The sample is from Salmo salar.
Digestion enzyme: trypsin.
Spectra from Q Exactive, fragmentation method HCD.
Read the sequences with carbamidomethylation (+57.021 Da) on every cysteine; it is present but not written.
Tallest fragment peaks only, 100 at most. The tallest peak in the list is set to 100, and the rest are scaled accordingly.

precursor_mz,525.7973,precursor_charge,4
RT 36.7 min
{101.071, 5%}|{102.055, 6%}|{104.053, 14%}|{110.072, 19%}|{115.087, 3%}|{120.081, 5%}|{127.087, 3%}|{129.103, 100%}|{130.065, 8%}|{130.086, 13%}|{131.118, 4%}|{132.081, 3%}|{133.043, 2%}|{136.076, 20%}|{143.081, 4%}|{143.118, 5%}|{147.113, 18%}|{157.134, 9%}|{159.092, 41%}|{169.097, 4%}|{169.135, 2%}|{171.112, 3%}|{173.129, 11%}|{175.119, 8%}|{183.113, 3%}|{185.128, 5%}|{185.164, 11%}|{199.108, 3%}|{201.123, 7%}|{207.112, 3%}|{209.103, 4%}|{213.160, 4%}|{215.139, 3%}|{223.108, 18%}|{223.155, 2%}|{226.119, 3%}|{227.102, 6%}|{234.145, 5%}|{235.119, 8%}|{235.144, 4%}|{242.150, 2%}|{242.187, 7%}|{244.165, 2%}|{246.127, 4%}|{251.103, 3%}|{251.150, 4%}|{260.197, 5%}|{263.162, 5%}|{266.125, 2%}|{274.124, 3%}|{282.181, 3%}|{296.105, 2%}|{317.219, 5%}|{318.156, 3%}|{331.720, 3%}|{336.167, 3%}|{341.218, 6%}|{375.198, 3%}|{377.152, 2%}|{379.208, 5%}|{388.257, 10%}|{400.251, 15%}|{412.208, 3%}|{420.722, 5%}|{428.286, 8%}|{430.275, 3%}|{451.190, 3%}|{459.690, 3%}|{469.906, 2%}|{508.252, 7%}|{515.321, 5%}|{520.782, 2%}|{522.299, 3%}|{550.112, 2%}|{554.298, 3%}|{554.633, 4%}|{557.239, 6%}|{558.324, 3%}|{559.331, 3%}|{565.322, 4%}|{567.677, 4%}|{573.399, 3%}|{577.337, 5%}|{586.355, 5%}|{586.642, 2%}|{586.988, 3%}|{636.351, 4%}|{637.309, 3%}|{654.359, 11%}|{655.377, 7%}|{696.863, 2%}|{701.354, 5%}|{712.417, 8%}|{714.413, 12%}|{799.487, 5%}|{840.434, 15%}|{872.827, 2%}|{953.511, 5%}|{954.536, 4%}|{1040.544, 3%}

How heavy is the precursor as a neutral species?
Using (m/z − 1.00728) × 4, the mass is 2099.160 Da.

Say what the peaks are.
Imm-Q 101.071
Imm-E 102.055
Imm-H 110.072
y1-H2O 129.103
y1-NH3 130.086
y1 147.113
Imm-W 159.092
internal-AGL 242.150
b2 242.187
y2 260.197
y5^2 263.162
internal-HAG 266.125
y3 317.219
internal-TPH-H2O 318.156
internal-TPH 336.167
internal-HIQ 379.208
y4 388.257
y7-NH3^2 412.208
y7^2 420.722
internal-HIQE 508.252
y9^2 520.782
b9-NH3^2 522.299
y14^3 554.298
y14^3 13C 554.633
b5-H2O 559.331
b10-H2O^2 565.322
b5 577.337
y15^3 586.642
y6-H2O 636.351
y6 654.359
y12-H2O^2 696.863
y7 840.434
y8 953.511
y9 1040.544

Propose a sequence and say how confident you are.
{"LKTPHIQELSLWEHAGLK": "firm"}
Likely also present: VIGNMAAAMGAASPALK (3+), giving b2 213.160, y4 428.286, y5 515.321, y6 586.355, y8 714.413